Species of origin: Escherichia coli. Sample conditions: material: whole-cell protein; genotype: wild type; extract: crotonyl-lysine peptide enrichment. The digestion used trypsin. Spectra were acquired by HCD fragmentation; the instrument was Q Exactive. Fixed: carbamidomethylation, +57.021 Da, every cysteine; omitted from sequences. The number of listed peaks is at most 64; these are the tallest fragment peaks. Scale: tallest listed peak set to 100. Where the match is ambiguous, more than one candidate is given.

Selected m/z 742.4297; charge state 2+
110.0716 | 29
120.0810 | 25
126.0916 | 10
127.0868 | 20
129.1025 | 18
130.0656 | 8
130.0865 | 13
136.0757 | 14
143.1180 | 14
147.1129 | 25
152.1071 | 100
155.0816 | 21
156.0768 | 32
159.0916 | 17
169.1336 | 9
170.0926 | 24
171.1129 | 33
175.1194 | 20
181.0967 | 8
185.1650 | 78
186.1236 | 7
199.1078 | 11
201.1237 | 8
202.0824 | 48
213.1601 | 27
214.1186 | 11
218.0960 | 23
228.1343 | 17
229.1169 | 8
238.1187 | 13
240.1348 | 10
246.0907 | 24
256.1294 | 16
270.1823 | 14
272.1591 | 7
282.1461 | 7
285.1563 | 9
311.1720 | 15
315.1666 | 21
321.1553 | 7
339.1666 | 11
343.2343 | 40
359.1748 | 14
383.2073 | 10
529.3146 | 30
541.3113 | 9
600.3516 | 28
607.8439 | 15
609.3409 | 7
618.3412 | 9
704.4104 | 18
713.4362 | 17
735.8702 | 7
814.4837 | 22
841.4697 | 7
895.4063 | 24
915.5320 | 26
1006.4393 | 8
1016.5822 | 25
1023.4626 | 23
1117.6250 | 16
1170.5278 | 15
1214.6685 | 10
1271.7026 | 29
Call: VLGPTTTTLAWK[Crotonyl]K
Probability: 0.99
Molecular formula: C70H114N16O19
Calculated mass: 1482.8446 Da
Precursor mass error: +0.2 ppm
Explained intensity: 38%
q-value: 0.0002
Protein: Ribosomal RNA large subunit methyltransferase G (rlmG, Q8XAK8)
Residues: 158-170
Neutral mass: 1482.845 Da
Residues the ladder does not order: V1-L2
Matched peaks: 129.1025: y1-H2O, 130.0865: y1-NH3, 147.1129: y1, 159.0916: imm. W, 185.1650: a2, 213.1601: b2, 238.1187: int(GPT-H2O), 256.1294: int(GPT), 270.1823: b3, 343.2343: y2, 529.3146: y3, 600.3516: y4, 607.8439: y10++, 713.4362: y5, 814.4837: y6, 915.5320: y7, 1016.5822: y8, 1117.6250: y9, 1271.7026: y11